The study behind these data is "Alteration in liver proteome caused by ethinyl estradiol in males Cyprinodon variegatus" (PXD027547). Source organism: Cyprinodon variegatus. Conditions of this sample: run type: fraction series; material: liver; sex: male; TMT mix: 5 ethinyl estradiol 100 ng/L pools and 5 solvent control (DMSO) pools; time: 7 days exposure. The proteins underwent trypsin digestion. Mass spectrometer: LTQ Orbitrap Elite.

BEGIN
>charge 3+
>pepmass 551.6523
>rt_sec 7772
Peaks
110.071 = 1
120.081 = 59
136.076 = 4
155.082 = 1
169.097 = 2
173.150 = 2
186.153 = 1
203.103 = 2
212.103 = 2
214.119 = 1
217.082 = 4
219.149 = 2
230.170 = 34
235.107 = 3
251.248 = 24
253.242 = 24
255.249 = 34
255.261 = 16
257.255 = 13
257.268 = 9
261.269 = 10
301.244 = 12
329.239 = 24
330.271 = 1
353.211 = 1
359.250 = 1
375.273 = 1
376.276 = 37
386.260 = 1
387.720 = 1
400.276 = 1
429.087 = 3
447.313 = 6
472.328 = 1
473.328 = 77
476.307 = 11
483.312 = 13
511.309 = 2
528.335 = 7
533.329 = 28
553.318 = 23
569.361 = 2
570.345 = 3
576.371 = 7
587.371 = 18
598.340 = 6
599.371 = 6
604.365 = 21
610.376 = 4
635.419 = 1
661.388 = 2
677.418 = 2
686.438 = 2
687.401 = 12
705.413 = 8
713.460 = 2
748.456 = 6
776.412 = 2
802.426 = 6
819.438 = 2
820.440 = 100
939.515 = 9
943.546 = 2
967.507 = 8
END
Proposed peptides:
#1 (+229.16)-VFGATDFVNPK(+229.16), 99%
PTMs: a TMT 6/10/11-plex tag on the N-terminus and a TMT 6/10/11-plex tag on K11
Monoisotopic mass: 1651.9339 Da
Share of listed intensity explained: 67%
From protein: Alcohol dehydrogenase 1-like (A0A3Q2GMK4)
Protein positions: 236-246
Taxon: Cyprinodon variegatus
Precursor neutral mass: 1651.935 Da
Stretches of unproven order: none
Peak annotations:
* 120.081 = imm. F
* 212.103 = internal NP
* 214.119 = internal VN
* 217.082 = internal TD
* 230.170 = whole tag
* 301.244 = a1
* 329.239 = b1
* 359.250 = y1-17
* 376.276 = y1
* 473.328 = y2
* 476.307 = b2
* 533.329 = b3
* 569.361 = y3-18
* 570.345 = y3-17
* 576.371 = a4
* 587.371 = y3
* 604.365 = b4
* 677.418 = a5
* 686.438 = y4
* 687.401 = b5-18
* 705.413 = b5
* 802.426 = b6-18
* 820.440 = b6
* 939.515 = a7
* 967.507 = b7